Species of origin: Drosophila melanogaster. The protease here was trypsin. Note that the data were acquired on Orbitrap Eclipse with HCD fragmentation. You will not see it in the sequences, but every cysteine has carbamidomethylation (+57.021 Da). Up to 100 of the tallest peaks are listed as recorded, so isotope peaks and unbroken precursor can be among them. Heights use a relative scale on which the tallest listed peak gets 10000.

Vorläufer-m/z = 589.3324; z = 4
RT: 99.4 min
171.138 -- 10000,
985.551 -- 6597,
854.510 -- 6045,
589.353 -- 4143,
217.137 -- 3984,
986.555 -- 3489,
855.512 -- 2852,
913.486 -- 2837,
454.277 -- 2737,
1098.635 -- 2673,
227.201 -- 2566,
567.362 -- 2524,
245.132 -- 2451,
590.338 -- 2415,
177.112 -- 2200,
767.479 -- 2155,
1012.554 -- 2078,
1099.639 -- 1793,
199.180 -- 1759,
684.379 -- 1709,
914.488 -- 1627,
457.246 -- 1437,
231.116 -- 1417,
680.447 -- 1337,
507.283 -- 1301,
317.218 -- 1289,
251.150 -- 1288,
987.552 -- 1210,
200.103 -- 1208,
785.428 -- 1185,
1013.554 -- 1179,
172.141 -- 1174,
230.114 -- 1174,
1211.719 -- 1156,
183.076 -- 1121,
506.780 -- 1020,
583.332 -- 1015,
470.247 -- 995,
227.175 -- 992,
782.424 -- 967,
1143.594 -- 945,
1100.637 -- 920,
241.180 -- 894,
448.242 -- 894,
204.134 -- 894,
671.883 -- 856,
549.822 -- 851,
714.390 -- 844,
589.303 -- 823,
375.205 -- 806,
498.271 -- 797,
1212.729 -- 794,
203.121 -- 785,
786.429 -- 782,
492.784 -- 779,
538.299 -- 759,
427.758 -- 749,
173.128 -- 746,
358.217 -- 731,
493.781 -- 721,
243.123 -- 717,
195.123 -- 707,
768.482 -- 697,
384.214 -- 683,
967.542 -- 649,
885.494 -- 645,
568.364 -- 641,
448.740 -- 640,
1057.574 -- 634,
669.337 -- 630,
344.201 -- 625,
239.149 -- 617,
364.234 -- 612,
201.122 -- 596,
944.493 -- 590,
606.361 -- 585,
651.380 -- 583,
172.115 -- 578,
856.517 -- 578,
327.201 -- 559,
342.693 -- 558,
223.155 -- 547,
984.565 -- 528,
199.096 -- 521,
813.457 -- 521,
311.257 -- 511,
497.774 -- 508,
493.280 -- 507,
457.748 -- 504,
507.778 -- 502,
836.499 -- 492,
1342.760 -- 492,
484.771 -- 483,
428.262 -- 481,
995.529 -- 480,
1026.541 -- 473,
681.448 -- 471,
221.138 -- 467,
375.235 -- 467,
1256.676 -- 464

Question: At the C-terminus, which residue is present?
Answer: It is lysine (K).

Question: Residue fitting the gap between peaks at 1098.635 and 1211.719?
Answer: The separation is 113.084, consistent with leucine or isoleucine (L/I) at residue mass 113.084.

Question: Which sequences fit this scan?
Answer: AQNRLTTQVMLIMSSILHLGK
Conf.: very high

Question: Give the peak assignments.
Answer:
* 173.128 = internal SI-CO
* 183.076 = b2-NH3
* 199.180 = internal LI-CO
* 200.103 = b2
* 201.122 = internal SI
* 203.121 = internal VM-CO
* 204.134 = y2
* 217.137 = internal ML-CO
* 223.155 = internal LH-CO
* 227.175 = internal LI
* 230.114 = internal TQ
* 231.116 = internal VM
* 245.132 = internal ML
* 251.150 = internal LH
* 317.218 = y3
* 342.693 = b6++
* 344.201 = internal VML
* 358.217 = internal MLI
* 364.234 = internal ILH
* 375.235 = y7-H2O++
* 384.214 = b7-H2O++
* 427.758 = y8++
* 428.262 = y8++ isotope
* 448.242 = b8-H2O++
* 448.740 = b8-H2O++ isotope
* 454.277 = y4
* 457.246 = b8++
* 457.748 = b8++ isotope
* 470.247 = b4
* 484.771 = y9-NH3++
* 497.774 = b9-H2O++
* 498.271 = b9-NH3++
* 506.780 = b9++
* 507.283 = b9++ isotope
* 549.822 = y10++
* 567.362 = y5
* 568.364 = y5 isotope
* 583.332 = b5
* 606.361 = y11++
* 671.883 = y12++
* 680.447 = y6
* 681.448 = y6 isotope
* 684.379 = b6
* 767.479 = y7
* 768.482 = y7 isotope
* 785.428 = b7
* 786.429 = b7 isotope
* 836.499 = y8-H2O
* 854.510 = y8
* 855.512 = y8 isotope
* 856.517 = y8 2nd isotope
* 885.494 = a8
* 913.486 = b8
* 914.488 = b8 isotope
* 967.542 = y9-H2O
* 984.565 = a9
* 985.551 = y9
* 986.555 = y9 isotope
* 987.552 = y9 2nd isotope
* 995.529 = b9-NH3
* 1012.554 = b9
* 1013.554 = b9 isotope
* 1098.635 = y10
* 1099.639 = y10 isotope
* 1100.637 = y10 2nd isotope
* 1143.594 = b10
* 1211.719 = y11
* 1212.729 = y11 isotope
* 1256.676 = b11
* 1342.760 = y12

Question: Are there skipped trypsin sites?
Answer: Uncut after R4; total 1.